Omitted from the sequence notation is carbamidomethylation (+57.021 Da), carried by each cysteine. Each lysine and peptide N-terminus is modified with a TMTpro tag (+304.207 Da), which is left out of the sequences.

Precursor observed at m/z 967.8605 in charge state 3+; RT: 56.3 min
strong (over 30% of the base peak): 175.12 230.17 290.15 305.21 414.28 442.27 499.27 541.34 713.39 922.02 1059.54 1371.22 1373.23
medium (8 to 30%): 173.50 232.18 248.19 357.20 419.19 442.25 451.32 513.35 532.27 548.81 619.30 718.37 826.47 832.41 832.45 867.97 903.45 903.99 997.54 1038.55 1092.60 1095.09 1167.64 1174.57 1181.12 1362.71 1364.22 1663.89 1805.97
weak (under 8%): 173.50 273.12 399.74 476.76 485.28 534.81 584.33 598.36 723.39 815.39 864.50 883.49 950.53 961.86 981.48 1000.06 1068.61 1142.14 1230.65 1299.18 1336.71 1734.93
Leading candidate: HVGDLGNVAAGKDGVANVSIEDR
Reliability: secure, 99%
PTMs: only the fixed ones | Molecular formula: C111[13C]14H207N33[15N]4O41 | Precursor error: -0.2 ppm | Cleavages seen: 21 of 22
Ions assigned: 175.12 y1 | 273.12 y2-NH3 | 290.15 y2 | 305.21 tag ion | 357.20 b4++ | 414.28 a1 | 419.19 y3 | 442.25 b6++ | 442.27 b1 | 499.27 b7++ | 513.35 a2 | 532.27 y4 | 541.34 b2 | 548.81 b8++ | 584.33 b9++ | 598.36 b3 | 619.30 y5 | 713.39 b4 | 718.37 y6 | 815.39 y7-NH3 | 826.47 b5 | 832.41 y7 | 832.45 y13++ | 864.50 b12++ | 867.97 y14++ | 883.49 b6 | 903.45 y8 | 922.02 b13++ | 950.53 b14++ | 961.86 precursor-H2O+++ | 997.54 b7 | 1000.06 b15++ | 1038.55 y18++ | 1059.54 y10 | 1092.60 b17++ | 1095.09 y19++ | 1142.14 b18++ | 1167.64 b9 | 1174.57 y11 | 1181.12 y21++ | 1230.65 y22++ | 1364.22 b22++ | 1663.89 y13 | 1734.93 y14 | 1805.97 y15

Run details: The specimen is from Rattus norvegicus. The sample: material: whole brain. Digestion was done with trypsin. Acquisition details: instrument Orbitrap Fusion, fragmentation HCD.